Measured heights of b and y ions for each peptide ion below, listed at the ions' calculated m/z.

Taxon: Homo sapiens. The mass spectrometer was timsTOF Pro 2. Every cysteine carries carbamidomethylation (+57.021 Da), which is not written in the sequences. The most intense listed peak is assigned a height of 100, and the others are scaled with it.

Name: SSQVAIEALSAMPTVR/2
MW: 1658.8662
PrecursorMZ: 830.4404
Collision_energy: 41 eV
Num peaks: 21
303.130 100 b3
375.235 61 y3
402.198 43 b4
472.288 100 y4
473.235 79 b5
586.320 35 b6
603.328 41 y5
674.365 71 y6
715.362 71 b7
761.397 85 y7
786.399 55 b8
874.482 60 y8
899.483 45 b9
945.519 31 y9
986.515 7 b10
1057.552 33 b11
1074.561 83 y10
1187.645 59 y11
1188.593 44 b12
1258.682 57 y12
1357.751 26 y13

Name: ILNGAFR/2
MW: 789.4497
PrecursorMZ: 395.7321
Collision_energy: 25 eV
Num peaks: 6
341.218 36 b3
393.224 27 y3
398.240 31 b4
450.246 48 y4
564.289 100 y5
677.373 57 y6

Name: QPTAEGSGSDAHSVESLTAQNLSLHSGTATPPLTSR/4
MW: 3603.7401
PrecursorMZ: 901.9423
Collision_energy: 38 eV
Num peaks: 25
335.698 81 y6^2
386.222 52 y7^2
398.203 60 b4
573.336 22 y5
662.792 65 b14^2
669.362 65 y13^2
670.388 100 y6
727.313 73 b15^2
771.436 53 y7
826.442 42 y16^2
842.473 32 y8
890.471 69 y17^2
925.990 54 y18^2
930.380 23 b10
943.521 49 y9
976.513 69 y19^2
1000.542 32 y10
1033.055 27 y20^2
1076.572 61 y21^2
1141.093 48 y22^2
1190.627 28 y23^2
1191.064 75 b24^2
1224.633 11 y12
1302.672 22 y25^2
1337.717 41 y13

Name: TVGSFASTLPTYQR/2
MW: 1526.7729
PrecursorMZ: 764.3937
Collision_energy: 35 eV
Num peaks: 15
201.123 75 b2
466.241 38 y3
567.289 31 y4
650.314 18 b7
664.341 100 y5
751.362 54 b8
777.425 10 y6
864.446 21 b9
878.473 66 y7
965.505 50 y8
1036.542 49 y9
1183.611 52 y10
1225.610 22 b12
1270.643 48 y11
1327.664 30 y12

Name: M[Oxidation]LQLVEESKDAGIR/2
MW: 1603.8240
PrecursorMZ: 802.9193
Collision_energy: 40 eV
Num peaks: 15
389.185 73 b3
416.262 61 y4
502.269 45 b4
531.289 60 y5
601.338 100 b5
659.383 40 y6
730.380 46 b6
746.416 72 y7
859.423 67 b7
875.458 60 y8
1004.501 49 y9
1103.569 69 y10
1189.577 33 b10
1216.653 70 y11
1344.712 36 y12

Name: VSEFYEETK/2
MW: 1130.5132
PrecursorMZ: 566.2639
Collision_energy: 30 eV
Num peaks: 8
248.160 65 y2
377.203 52 y3
463.219 48 b4
506.246 69 y4
669.309 78 y5
816.377 99 y6
945.420 100 y7
1032.452 85 y8

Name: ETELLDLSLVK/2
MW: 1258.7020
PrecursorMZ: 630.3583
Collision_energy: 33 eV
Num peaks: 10
231.098 53 b2
446.297 53 y4
473.224 40 b4
559.381 46 y5
586.308 50 b5
674.408 57 y6
787.492 85 y7
900.576 100 y8
1029.619 11 y9
1113.604 35 b10

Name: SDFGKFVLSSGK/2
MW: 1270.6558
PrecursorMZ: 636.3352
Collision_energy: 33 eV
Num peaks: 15
291.166 42 y3
350.135 57 b3
378.198 24 y4
407.156 41 b4
491.282 46 y5
535.251 56 b5
590.351 44 y6
682.320 48 b6
737.419 100 y7
781.388 62 b7
865.514 24 y8
894.472 78 b8
922.536 9 y9
981.504 14 b9
1069.604 44 y10

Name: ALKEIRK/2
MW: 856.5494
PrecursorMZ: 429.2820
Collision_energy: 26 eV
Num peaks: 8
303.214 13 y2
416.298 20 y3
442.266 13 b4
545.341 76 y4
555.350 10 b5
673.436 100 y5
711.451 11 b6
786.520 6 y6